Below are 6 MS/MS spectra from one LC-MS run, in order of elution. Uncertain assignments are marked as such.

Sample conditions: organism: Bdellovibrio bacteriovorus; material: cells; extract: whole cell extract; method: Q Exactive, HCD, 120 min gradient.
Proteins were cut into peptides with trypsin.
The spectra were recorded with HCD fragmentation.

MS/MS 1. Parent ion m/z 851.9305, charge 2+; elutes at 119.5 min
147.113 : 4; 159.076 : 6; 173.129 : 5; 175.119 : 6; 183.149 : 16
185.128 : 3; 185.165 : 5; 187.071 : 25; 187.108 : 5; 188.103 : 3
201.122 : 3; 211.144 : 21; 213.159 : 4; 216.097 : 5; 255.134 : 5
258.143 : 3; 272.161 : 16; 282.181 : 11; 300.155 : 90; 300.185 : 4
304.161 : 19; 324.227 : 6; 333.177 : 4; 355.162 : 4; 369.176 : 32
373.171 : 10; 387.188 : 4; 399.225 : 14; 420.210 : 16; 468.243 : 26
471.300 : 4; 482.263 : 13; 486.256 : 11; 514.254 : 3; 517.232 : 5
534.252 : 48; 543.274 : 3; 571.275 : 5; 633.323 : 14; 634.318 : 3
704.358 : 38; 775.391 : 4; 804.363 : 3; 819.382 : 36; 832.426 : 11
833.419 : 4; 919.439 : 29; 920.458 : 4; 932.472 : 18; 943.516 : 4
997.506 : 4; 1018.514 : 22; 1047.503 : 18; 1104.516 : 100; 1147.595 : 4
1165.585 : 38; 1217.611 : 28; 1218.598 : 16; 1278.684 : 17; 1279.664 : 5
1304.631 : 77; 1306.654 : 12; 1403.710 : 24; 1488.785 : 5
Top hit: DAIVSIGDIDAVNSGEK [very strong]
Cleavages seen: 14 of 16
Peaks accounted for:
147.113 : 4 (y1); 159.076 : 6 (a2); 173.129 : 5 (internal SI-28); 175.119 : 6 (?); 183.149 : 16 (?)
185.128 : 3 (internal AI); 185.165 : 5 (internal IV-28); 187.071 : 25 (b2); 187.108 : 5 (internal VS); 188.103 : 3 (?)
201.122 : 3 (internal SI); 211.144 : 21 (?); 213.159 : 4 (internal IV); 216.097 : 5 (?); 255.134 : 5 (?)
258.143 : 3 (y2-18); 272.161 : 16 (a3); 282.181 : 11 (?); 300.155 : 90 (b3); 300.185 : 4 (?)
304.161 : 19 (?); 324.227 : 6 (?); 333.177 : 4 (y3); 355.162 : 4 (?); 369.176 : 32 (?)
373.171 : 10 (internal SIGD); 387.188 : 4 (?); 399.225 : 14 (b4); 420.210 : 16 (y4); 468.243 : 26 (b5-18)
471.300 : 4 (?); 482.263 : 13 (?); 486.256 : 11 (b5); 514.254 : 3 (?); 517.232 : 5 (y5-17)
534.252 : 48 (y5); 543.274 : 3 (?); 571.275 : 5 (?); 633.323 : 14 (y6); 634.318 : 3 (?)
704.358 : 38 (y7); 775.391 : 4 (?); 804.363 : 3 (?); 819.382 : 36 (y8); 832.426 : 11 (?)
833.419 : 4 (?); 919.439 : 29 (?); 920.458 : 4 (?); 932.472 : 18 (y9); 943.516 : 4 (?)
997.506 : 4 (?); 1018.514 : 22 (?); 1047.503 : 18 (y10); 1104.516 : 100 (y11); 1147.595 : 4 (?)
1165.585 : 38 (?); 1217.611 : 28 (y12); 1218.598 : 16 (?); 1278.684 : 17 (?); 1279.664 : 5 (?)
1304.631 : 77 (y13); 1306.654 : 12 (?); 1403.710 : 24 (y14); 1488.785 : 5 (?)

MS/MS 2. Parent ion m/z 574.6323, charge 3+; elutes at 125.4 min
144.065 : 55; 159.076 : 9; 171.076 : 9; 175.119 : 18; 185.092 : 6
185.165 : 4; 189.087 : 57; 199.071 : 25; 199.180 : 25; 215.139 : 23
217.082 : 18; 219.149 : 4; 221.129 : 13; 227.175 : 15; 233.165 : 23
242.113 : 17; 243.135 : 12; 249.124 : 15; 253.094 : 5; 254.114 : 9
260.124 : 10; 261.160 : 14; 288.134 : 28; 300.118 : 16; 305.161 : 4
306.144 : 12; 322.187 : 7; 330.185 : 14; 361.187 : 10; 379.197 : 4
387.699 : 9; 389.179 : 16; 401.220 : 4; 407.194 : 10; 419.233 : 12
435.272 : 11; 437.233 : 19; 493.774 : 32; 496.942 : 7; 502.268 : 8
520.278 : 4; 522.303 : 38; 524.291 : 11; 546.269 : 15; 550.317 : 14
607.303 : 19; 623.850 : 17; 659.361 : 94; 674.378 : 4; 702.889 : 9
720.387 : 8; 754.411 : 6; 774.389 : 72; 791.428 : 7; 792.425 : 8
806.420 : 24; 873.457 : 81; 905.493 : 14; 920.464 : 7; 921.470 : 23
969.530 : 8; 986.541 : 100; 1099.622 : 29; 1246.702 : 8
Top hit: DTTGTFILVDHSIFR [very strong]
Cleavages seen: 13 of 14
Termini: one end was not made by the enzyme
Peaks accounted for:
144.065 : 55 (?); 159.076 : 9 (internal TG); 171.076 : 9 (?); 175.119 : 18 (y1); 185.092 : 6 (?)
185.165 : 4 (?); 189.087 : 57 (a2); 199.071 : 25 (b2-18); 199.180 : 25 (internal IL-28); 215.139 : 23 (?)
217.082 : 18 (b2); 219.149 : 4 (?); 221.129 : 13 (internal TF-28); 227.175 : 15 (internal IL); 233.165 : 23 (internal FI-28)
242.113 : 17 (internal TTG-18); 243.135 : 12 (?); 249.124 : 15 (internal TF); 253.094 : 5 (internal DH); 254.114 : 9 (?)
260.124 : 10 (internal TTG); 261.160 : 14 (internal FI); 288.134 : 28 (internal GTF-18); 300.118 : 16 (b3-18); 305.161 : 4 (y2-17)
306.144 : 12 (internal GTF); 322.187 : 7 (y2); 330.185 : 14 (y5^2); 361.187 : 10 (?); 379.197 : 4 (?)
387.699 : 9 (y6^2); 389.179 : 16 (?); 401.220 : 4 (?); 407.194 : 10 (internal TGTF); 419.233 : 12 (?)
435.272 : 11 (y3); 437.233 : 19 (y7^2); 493.774 : 32 (y8^2); 496.942 : 7 (?); 502.268 : 8 (?)
520.278 : 4 (?); 522.303 : 38 (y4); 524.291 : 11 (?); 546.269 : 15 (?); 550.317 : 14 (y9^2)
607.303 : 19 (?); 623.850 : 17 (y10^2); 659.361 : 94 (y5); 674.378 : 4 (y11^2); 702.889 : 9 (y12^2)
720.387 : 8 (?); 754.411 : 6 (?); 774.389 : 72 (y6); 791.428 : 7 (?); 792.425 : 8 (?)
806.420 : 24 (?); 873.457 : 81 (y7); 905.493 : 14 (?); 920.464 : 7 (?); 921.470 : 23 (?)
969.530 : 8 (?); 986.541 : 100 (y8); 1099.622 : 29 (y9); 1246.702 : 8 (y10)

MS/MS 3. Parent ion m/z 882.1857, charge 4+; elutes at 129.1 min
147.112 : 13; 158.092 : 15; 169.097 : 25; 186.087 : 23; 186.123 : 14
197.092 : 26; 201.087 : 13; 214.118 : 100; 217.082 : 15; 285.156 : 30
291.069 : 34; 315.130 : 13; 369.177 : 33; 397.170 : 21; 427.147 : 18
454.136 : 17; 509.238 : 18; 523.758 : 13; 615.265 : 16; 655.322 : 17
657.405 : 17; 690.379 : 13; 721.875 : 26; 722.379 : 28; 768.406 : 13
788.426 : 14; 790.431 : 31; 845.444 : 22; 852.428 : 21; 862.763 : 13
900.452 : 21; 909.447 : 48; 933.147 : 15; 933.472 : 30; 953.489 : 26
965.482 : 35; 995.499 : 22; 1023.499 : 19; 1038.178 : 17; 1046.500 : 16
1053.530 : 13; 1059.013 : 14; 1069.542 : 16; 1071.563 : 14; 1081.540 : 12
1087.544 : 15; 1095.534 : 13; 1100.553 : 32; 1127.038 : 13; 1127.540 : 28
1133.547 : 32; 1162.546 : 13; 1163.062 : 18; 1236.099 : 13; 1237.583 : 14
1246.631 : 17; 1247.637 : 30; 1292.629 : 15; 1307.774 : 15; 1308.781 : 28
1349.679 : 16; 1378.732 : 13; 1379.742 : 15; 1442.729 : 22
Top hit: VNAEEDAVILFAHADPFNEPVISHGPFVM(ox)NTK as its M+1 isotope [strong]
Cleavages seen: 15 of 31
Peaks accounted for:
147.112 : 13 (y1); 158.092 : 15 (?); 169.097 : 25 (?); 186.087 : 23 (?); 186.123 : 14 (a2)
197.092 : 26 (b2-17); 201.087 : 13 (?); 214.118 : 100 (b2); 217.082 : 15 (?); 285.156 : 30 (b3)
291.069 : 34 (?); 315.130 : 13 (internal NAE); 369.177 : 33 (?); 397.170 : 21 (b4-17); 427.147 : 18 (?)
454.136 : 17 (?); 509.238 : 18 (y4); 523.758 : 13 (y9^2); 615.265 : 16 (?); 655.322 : 17 (?)
657.405 : 17 (?); 690.379 : 13 (?); 721.875 : 26 (y13^2); 722.379 : 28 (y13^2 iso1); 768.406 : 13 (?)
788.426 : 14 (y7-64); 790.431 : 31 (?); 845.444 : 22 (y8-64); 852.428 : 21 (y7); 862.763 : 13 (?)
900.452 : 21 (?); 909.447 : 48 (y8); 933.147 : 15 (?); 933.472 : 30 (?); 953.489 : 26 (?)
965.482 : 35 (y17^2); 995.499 : 22 (?); 1023.499 : 19 (?); 1038.178 : 17 (?); 1046.500 : 16 (y9)
1053.530 : 13 (?); 1059.013 : 14 (?); 1069.542 : 16 (y10-64); 1071.563 : 14 (?); 1081.540 : 12 (?)
1087.544 : 15 (?); 1095.534 : 13 (?); 1100.553 : 32 (?); 1127.038 : 13 (y20^2); 1127.540 : 28 (y20^2 iso1)
1133.547 : 32 (y10); 1162.546 : 13 (y21^2); 1163.062 : 18 (?); 1236.099 : 13 (y22^2); 1237.583 : 14 (?)
1246.631 : 17 (y11); 1247.637 : 30 (y11 iso1); 1292.629 : 15 (y23^2); 1307.774 : 15 (?); 1308.781 : 28 (?)
1349.679 : 16 (?); 1378.732 : 13 (?); 1379.742 : 15 (?); 1442.729 : 22 (y13)

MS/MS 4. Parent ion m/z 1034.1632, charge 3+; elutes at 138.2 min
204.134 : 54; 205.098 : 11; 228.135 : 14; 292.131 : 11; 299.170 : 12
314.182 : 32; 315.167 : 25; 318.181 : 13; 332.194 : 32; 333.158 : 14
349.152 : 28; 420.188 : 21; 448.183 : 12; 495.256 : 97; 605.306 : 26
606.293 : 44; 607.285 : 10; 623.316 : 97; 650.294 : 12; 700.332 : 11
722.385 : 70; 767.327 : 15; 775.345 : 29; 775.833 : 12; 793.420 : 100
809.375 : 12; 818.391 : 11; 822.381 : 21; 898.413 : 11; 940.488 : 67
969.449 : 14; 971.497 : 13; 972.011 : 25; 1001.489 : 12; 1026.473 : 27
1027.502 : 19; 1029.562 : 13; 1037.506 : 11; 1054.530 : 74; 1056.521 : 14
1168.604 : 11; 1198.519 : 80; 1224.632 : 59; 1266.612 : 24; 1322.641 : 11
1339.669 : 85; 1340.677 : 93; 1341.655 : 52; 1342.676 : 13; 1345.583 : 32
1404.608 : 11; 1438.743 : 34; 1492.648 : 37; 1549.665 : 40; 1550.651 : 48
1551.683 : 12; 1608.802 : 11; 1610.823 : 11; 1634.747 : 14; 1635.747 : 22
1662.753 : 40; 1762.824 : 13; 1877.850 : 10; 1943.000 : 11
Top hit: GN(deam)GFATYRNTDFFGLVDGLNFAVQYQGK [strong]
Cleavages seen: 16 of 27
Peaks accounted for:
204.134 : 54 (y2); 205.098 : 11 (internal GF); 228.135 : 14 (internal LN); 292.131 : 11 (internal QY); 299.170 : 12 (internal AVQ)
314.182 : 32 (y3-18); 315.167 : 25 (y3-17); 318.181 : 13 (internal FGL); 332.194 : 32 (y3); 333.158 : 14 (internal NFA)
349.152 : 28 (internal YQG); 420.188 : 21 (a5); 448.183 : 12 (b5); 495.256 : 97 (y4); 605.306 : 26 (?)
606.293 : 44 (y5-17); 607.285 : 10 (?); 623.316 : 97 (y5); 650.294 : 12 (?); 700.332 : 11 (?)
722.385 : 70 (y6); 767.327 : 15 (?); 775.345 : 29 (b14^2); 775.833 : 12 (?); 793.420 : 100 (y7)
809.375 : 12 (?); 818.391 : 11 (?); 822.381 : 21 (?); 898.413 : 11 (?); 940.488 : 67 (y8)
969.449 : 14 (?); 971.497 : 13 (?); 972.011 : 25 (?); 1001.489 : 12 (?); 1026.473 : 27 (?)
1027.502 : 19 (?); 1029.562 : 13 (?); 1037.506 : 11 (y9-17); 1054.530 : 74 (y9); 1056.521 : 14 (?)
1168.604 : 11 (?); 1198.519 : 80 (b11); 1224.632 : 59 (y11); 1266.612 : 24 (?); 1322.641 : 11 (y12-17)
1339.669 : 85 (y12); 1340.677 : 93 (y12 iso1); 1341.655 : 52 (?); 1342.676 : 13 (?); 1345.583 : 32 (b12)
1404.608 : 11 (?); 1438.743 : 34 (y13); 1492.648 : 37 (b13); 1549.665 : 40 (b14); 1550.651 : 48 (?)
1551.683 : 12 (?); 1608.802 : 11 (?); 1610.823 : 11 (?); 1634.747 : 14 (?); 1635.747 : 22 (?)
1662.753 : 40 (b15); 1762.824 : 13 (?); 1877.850 : 10 (?); 1943.000 : 11 (?)

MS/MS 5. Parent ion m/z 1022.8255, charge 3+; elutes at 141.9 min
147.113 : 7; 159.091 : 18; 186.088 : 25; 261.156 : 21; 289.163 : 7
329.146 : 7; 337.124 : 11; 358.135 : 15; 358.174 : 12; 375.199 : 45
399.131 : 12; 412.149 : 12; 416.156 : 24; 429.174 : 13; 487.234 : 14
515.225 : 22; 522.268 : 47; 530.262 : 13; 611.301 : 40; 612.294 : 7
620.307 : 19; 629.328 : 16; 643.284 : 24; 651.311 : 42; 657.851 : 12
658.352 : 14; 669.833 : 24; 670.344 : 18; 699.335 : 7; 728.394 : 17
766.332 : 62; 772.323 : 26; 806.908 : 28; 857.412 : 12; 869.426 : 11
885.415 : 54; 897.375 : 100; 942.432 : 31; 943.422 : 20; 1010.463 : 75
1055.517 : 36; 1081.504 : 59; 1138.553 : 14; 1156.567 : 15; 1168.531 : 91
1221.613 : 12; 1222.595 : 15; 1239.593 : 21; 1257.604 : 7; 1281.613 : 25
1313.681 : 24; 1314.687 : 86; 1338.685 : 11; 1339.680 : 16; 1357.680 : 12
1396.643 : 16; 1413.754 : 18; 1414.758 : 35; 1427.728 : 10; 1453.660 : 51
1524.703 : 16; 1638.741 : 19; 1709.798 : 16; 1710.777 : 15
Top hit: WGGDVQELGLTTVANAGDLSAIMDEFNNK as its M+1 isotope [very strong]
Cleavages seen: 24 of 28
Peaks accounted for:
147.113 : 7 (y1); 159.091 : 18 (Imm-W); 186.088 : 25 (internal AN); 261.156 : 21 (y2); 289.163 : 7 (?)
329.146 : 7 (internal GGDV); 337.124 : 11 (?); 358.135 : 15 (internal NAGD); 358.174 : 12 (y3-17); 375.199 : 45 (y3)
399.131 : 12 (?); 412.149 : 12 (?); 416.156 : 24 (b4); 429.174 : 13 (?); 487.234 : 14 (a5)
515.225 : 22 (b5); 522.268 : 47 (y4); 530.262 : 13 (?); 611.301 : 40 (?); 612.294 : 7 (?)
620.307 : 19 (?); 629.328 : 16 (?); 643.284 : 24 (b6); 651.311 : 42 (y5); 657.851 : 12 (?)
658.352 : 14 (?); 669.833 : 24 (?); 670.344 : 18 (?); 699.335 : 7 (?); 728.394 : 17 (?)
766.332 : 62 (y6); 772.323 : 26 (b7); 806.908 : 28 (?); 857.412 : 12 (a8); 869.426 : 11 (?)
885.415 : 54 (b8); 897.375 : 100 (y7); 942.432 : 31 (b9); 943.422 : 20 (?); 1010.463 : 75 (y8)
1055.517 : 36 (b10); 1081.504 : 59 (y9); 1138.553 : 14 (b11-18); 1156.567 : 15 (b11); 1168.531 : 91 (y10)
1221.613 : 12 (?); 1222.595 : 15 (?); 1239.593 : 21 (b12-18); 1257.604 : 7 (b12); 1281.613 : 25 (y11)
1313.681 : 24 (?); 1314.687 : 86 (?); 1338.685 : 11 (?); 1339.680 : 16 (?); 1357.680 : 12 (?)
1396.643 : 16 (y12); 1413.754 : 18 (?); 1414.758 : 35 (?); 1427.728 : 10 (b14); 1453.660 : 51 (y13)
1524.703 : 16 (y14); 1638.741 : 19 (y15); 1709.798 : 16 (?); 1710.777 : 15 (?)

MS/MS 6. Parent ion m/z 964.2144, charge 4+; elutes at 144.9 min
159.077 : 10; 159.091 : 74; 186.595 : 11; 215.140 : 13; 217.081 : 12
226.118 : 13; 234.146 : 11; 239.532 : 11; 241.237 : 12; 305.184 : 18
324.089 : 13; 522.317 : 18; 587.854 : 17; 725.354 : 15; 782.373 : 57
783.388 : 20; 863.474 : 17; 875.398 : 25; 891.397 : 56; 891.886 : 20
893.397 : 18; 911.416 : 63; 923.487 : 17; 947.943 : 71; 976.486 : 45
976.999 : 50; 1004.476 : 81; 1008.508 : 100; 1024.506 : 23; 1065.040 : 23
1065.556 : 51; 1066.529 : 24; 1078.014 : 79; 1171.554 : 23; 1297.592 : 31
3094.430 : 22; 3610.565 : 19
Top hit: GSDVSVLHDLM(ox)IHDMDLLFWLTGSEIESMTGTGTK as its M+2 isotope [weak] / GSDVSVLHDLMIHDM(ox)DLLFWLTGSEIESMTGTGTK as its M+2 isotope [very weak]
Localization is not certain.
Peaks accounted for (first sequence):
159.077 : 10 (internal TG); 159.091 : 74 (Imm-W); 186.595 : 11 (?); 215.140 : 13 (internal LT); 217.081 : 12 (internal SE)
226.118 : 13 (?); 234.146 : 11 (?); 239.532 : 11 (?); 241.237 : 12 (?); 305.184 : 18 (y3)
324.089 : 13 (?); 522.317 : 18 (?); 587.854 : 17 (?); 725.354 : 15 (?); 782.373 : 57 (y8)
783.388 : 20 (?); 863.474 : 17 (?); 875.398 : 25 (?); 891.397 : 56 (b16^2); 891.886 : 20 (?)
893.397 : 18 (y9-18); 911.416 : 63 (y9); 923.487 : 17 (?); 947.943 : 71 (b17^2); 976.486 : 45 (?)
976.999 : 50 (?); 1004.476 : 81 (b18^2); 1008.508 : 100 (?); 1024.506 : 23 (y10); 1065.040 : 23 (?)
1065.556 : 51 (?); 1066.529 : 24 (?); 1078.014 : 79 (b19^2); 1171.554 : 23 (?); 1297.592 : 31 (y13)
3094.430 : 22 (?); 3610.565 : 19 (?)